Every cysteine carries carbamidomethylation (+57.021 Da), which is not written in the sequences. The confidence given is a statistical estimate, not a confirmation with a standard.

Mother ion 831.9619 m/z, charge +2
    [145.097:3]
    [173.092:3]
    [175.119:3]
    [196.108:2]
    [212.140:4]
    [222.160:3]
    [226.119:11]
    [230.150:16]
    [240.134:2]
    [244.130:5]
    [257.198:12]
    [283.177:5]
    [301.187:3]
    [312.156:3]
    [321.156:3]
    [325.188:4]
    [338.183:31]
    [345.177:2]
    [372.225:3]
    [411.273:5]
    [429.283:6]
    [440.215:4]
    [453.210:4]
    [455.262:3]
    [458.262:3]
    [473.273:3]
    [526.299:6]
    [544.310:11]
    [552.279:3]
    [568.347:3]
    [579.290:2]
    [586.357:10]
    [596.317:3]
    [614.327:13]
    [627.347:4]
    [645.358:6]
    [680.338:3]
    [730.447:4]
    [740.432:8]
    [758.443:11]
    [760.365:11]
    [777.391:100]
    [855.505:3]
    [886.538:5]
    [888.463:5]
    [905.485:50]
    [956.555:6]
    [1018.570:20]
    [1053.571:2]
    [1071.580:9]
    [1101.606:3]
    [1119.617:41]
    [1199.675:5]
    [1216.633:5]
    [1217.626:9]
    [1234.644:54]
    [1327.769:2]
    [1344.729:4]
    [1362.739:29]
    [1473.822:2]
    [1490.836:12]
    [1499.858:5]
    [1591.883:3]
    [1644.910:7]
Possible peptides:
1) ATKKDTIKPQVDRY - 99%
Modified residues: none | Matched intensity: 87% | Backbone bonds with an ion: 12 of 13 | Peptide ends: one end was not made by the enzyme | Order not fixed by the main ion series: R13-Y14
Peaks accounted for: 145.097 = a2+, 173.092 = b2+, 212.140 = int TK-H2O, 226.119 = int PQ, 230.150 = int TK, 244.130 = int KD, 257.198 = int KK, 283.177 = b3-H2O+, 301.187 = b3+, 321.156 = y2-NH3+, 325.188 = int PQV, 338.183 = y2+, 345.177 = int KDT, 372.225 = int KKD, 411.273 = b4-H2O+, 429.283 = b4+, 440.215 = int PQVD, 453.210 = y3+, 458.262 = int KDTI, 473.273 = int TKKD, 526.299 = b5-H2O+, 544.310 = b5+, 552.279 = y4+, 596.317 = int PQVDR, 627.347 = b6-H2O+, 645.358 = b6+, 680.338 = y5+, 730.447 = a7+, 740.432 = b7-H2O+, 758.443 = b7+, 760.365 = y6-NH3+, 777.391 = y6+, 886.538 = b8+, 888.463 = y7-NH3+, 905.485 = y7+, 1018.570 = y8+, 1101.606 = y9-H2O+, 1119.617 = y9+, 1216.633 = y10-H2O+, 1217.626 = y10-NH3+, 1234.644 = y10+, 1344.729 = y11-H2O+, 1362.739 = y11+, 1473.822 = y12-NH3+, 1490.836 = y12+, 1591.883 = y13+

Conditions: Organism: Caenorhabditis elegans. Peptides were generated by digestion with chymotrypsin.